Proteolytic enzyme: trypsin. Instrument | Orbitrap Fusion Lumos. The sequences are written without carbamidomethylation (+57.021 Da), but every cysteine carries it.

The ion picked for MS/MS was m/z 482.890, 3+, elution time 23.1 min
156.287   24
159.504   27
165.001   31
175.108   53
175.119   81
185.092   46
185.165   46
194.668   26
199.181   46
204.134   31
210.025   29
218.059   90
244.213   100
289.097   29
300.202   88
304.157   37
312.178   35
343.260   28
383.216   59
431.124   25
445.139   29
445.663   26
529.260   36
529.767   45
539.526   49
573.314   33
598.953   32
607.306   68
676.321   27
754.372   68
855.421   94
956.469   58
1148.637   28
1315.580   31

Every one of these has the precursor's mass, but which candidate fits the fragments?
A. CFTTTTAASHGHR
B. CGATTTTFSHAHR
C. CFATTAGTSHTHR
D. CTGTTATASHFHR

B, namely CGATTTTFSHAHR.

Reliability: 99%
Fragment matches: 175.119 is y1, 218.059 is b2, 289.097 is b3, 304.157 is y5 2+, 312.178 is y2, 383.216 is y3, 529.260 is y9 2+, 607.306 is y5, 754.372 is y6, 855.421 is y7, 956.469 is y8